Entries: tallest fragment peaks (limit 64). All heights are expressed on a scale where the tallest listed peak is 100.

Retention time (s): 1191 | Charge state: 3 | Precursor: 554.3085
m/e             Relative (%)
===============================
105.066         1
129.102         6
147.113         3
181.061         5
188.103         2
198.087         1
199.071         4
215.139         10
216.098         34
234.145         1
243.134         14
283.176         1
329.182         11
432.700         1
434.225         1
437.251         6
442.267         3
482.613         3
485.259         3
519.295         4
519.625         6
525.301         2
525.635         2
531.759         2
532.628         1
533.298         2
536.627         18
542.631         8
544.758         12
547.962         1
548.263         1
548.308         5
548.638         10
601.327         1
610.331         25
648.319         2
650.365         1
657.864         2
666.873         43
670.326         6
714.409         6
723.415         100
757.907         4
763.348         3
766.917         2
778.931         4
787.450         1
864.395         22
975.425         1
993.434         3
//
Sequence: SQLIIHERIHTGEK
Reliability: 0.99
Mods: none; Elemental formula: C72H121N23O22; Mass error: -1.2 ppm; Neutral mass: 1659.904 Da; Order not shown by the fragments: I5-H6, E7-H10, T11-E13
Identified fragments:
723.415,y12 2+
666.873,y11 2+
216.098,b2
610.331,y10 2+
329.182,b3
548.638,precursor-NH3 3+
714.409,y12-H2O 2+
129.102,y1-H2O
548.308,precursor-H2O 3+
757.907,b13 2+
199.071,b2-NH3
778.931,y13-NH3 2+
482.613,y12 3+
442.267,b4
147.113,y1
485.259,y8 2+
525.635,y13 3+ M+1
657.864,y11-H2O 2+
525.301,y13 3+
188.103,a2
601.327,y10-H2O 2+
787.450,y13 2+
434.225,y4
198.087,b2-H2O

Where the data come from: Method used for fragmentation: HCD. The peptides are synthetic standards.